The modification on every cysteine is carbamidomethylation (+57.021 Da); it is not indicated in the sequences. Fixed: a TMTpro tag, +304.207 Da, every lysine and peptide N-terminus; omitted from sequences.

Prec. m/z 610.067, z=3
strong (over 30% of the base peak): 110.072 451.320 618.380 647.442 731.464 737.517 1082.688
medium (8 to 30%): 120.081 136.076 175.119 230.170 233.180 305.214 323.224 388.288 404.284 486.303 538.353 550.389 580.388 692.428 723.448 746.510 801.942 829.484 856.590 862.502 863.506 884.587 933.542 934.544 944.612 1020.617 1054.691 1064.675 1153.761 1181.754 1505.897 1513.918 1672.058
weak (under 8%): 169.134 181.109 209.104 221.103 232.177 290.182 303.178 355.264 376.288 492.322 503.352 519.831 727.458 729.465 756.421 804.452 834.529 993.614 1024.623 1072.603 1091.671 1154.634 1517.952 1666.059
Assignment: KFPTVPVK, probability 99%
Modified residues: only the fixed ones
Monoisotopic mass: 1827.1804 Da
Cleavages seen: 6 of 7
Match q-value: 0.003
Peptide ends: one end was not made by the enzyme
What each peak is:
| m/z | ion |
|---|---|
| 120.08 | imm. F |
| 305.21 | whole tag |
| 451.32 | y1 |
| 550.39 | y2 |
| 647.44 | y3 |
| 737.52 | b1 |
| 746.51 | y4 |
| 856.59 | a2 |
| 884.59 | b2 |
| 944.61 | y6 |
| 1054.69 | a4 |
| 1064.68 | b4-H2O |
| 1082.69 | b4 |
| 1091.67 | y7 |
| 1153.76 | a5 |
| 1181.75 | b5 |

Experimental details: Biological source: Homo sapiens. enzyme=trypsin. Instrument | Q Exactive HF-X. Note that fragments of known charge are reported as if singly charged.